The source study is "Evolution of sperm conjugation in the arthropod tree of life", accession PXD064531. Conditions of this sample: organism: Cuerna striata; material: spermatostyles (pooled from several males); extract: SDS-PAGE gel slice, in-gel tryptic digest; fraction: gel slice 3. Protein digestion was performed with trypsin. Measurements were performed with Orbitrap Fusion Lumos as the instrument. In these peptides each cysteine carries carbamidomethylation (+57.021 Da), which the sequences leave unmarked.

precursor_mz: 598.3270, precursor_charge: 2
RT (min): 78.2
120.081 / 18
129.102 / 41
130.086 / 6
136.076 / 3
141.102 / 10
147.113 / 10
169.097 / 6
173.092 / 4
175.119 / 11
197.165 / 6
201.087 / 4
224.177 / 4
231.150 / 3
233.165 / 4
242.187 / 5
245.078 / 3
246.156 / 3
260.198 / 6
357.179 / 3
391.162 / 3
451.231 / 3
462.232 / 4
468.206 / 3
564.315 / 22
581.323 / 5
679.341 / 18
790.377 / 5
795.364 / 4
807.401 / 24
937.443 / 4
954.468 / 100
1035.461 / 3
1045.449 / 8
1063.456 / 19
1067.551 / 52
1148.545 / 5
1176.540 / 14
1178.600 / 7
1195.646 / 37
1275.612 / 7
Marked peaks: 175.119 (y1), 451.231 (y3), 564.315 (y4), 679.341 (y5), 807.401 (y6), 954.468 (y7), 1067.551 (y8), 242.187 (b2), 790.377 (y6-NH3), 937.443 (y7-NH3), 224.177 (b2-H2O), 1195.646 (precursor), 357.179 (int. QDL), 391.162 (int. FQD), 120.081 (immonium F)
Candidates:
#1 KLFQDLFER - 99%
Mods: none
Chemical formula: C56H86N14O15
Precursor mass error: -0.2 ppm
Explained intensity: 62%
Bonds covered: 7 of 8
Neutral mass: 1194.639 Da
Order taken from the database: F7-E8